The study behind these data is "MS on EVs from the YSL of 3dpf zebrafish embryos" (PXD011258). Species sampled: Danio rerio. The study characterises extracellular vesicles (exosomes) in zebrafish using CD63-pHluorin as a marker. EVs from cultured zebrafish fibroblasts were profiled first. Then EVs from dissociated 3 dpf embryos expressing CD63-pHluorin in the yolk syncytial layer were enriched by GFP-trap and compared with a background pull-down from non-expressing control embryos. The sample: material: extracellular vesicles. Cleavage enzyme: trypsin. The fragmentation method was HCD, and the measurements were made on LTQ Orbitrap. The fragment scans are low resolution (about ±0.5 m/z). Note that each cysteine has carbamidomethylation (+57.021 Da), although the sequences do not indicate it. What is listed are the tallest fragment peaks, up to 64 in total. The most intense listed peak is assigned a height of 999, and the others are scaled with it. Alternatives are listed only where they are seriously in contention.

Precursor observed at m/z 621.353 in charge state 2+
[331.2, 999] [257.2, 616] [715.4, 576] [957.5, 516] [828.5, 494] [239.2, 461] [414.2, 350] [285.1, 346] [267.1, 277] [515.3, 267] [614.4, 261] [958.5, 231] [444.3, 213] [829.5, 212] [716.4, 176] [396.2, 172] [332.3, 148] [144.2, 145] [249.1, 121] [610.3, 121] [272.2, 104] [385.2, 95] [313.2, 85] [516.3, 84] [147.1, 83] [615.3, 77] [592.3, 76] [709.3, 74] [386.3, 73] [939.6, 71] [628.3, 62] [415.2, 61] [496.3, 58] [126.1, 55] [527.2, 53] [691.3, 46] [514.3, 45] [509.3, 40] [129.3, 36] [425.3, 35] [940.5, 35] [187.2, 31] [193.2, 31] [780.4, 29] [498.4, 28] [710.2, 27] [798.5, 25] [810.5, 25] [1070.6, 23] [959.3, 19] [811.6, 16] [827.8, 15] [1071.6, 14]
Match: (+42.01)-ELELTVALPSK
Confidence: 70%
Observed mass: 1240.691 Da
Matched peaks:
ion	m/z
a_1	144.2
y_1	147.1
y_5-H2O^2+	249.1
a_2	257.2
b_2-H2O	267.1
b_2	285.1
y_3-H2O	313.2
y_3	331.2
b_3-H2O	396.2
b_3	414.2
b_3 M+1	415.2
y_4	444.3
y_5-NH3	498.4
b_4-H2O	509.3
y_5	515.3
y_5 M+1	516.3
b_4	527.2
b_5-H2O	610.3
y_6	614.4
y_6 M+1	615.3
b_5	628.3
b_6-H2O	709.3
b_6-H2O M+1	710.2
y_7	715.4
y_7 M+1	716.4
b_7-H2O	780.4
b_7	798.5
y_8-H2O	810.5
y_8	828.5
y_8 M+1	829.5
y_9-H2O	939.6
y_9	957.5
y_9 M+1	958.5
y_10	1070.6
y_10 M+1	1071.6